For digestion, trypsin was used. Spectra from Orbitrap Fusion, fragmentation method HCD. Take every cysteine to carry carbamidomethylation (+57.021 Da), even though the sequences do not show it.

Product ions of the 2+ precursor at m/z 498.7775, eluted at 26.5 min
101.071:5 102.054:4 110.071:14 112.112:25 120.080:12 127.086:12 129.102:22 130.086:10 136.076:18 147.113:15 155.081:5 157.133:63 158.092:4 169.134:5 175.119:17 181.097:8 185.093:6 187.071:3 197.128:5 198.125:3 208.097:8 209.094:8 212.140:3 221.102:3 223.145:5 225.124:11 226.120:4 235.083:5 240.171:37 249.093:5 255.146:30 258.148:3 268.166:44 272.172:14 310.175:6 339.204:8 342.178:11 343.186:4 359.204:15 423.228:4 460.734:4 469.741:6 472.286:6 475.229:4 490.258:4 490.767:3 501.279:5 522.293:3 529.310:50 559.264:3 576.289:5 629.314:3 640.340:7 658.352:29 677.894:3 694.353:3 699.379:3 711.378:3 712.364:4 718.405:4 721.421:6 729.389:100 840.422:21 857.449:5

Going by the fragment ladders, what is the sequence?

The precursor ion (m/z 498.7775, charge 2+) has a neutral mass of 995.540 Da.

Beginning at water plus a proton (19.018), read the y ions from the C-terminus:
y1 175.119: +156.101 = R
y2 272.172: +97.053 = P
y3 359.204: +87.032 = S
y4 472.286: +113.082 = L/I
y5 529.310: +57.024 = G
y6 658.352: +129.042 = E
y7 729.389: +71.037 = A
y8 857.449: +128.060 = Q
Beyond the last y ion, up to the whole peptide (MH+): 139.10 = L/I with the terminal +26.02

In the b series, reading runs from the N-terminus and begins at a proton (1.007):
b? 268.166: +267.159 = a gap that this step does not resolve
b? 339.204: +71.038 = A

The peptide in the match is (+26)-LQAEGLSPR, at 995.540 Da by calculation. The masses do not tell L from I, so that choice is not read from the ladders.

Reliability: fairly high, 85%
Ion assignments: 101.071: imm. Q, 102.054: imm. E, 112.112: a1, 158.092: y1-NH3, 175.119: y1, 185.093: internal SP, 187.071: internal EG, 240.171: a2, 255.146: y2-NH3, 268.166: b2, 272.172: y2, 339.204: b3, 342.178: y3-NH3, 359.204: y3, 472.286: y4, 529.310: y5, 640.340: y6-H2O, 658.352: y6, 711.378: y7-H2O, 712.364: y7-NH3, 729.389: y7, 840.422: y8-NH3, 857.449: y8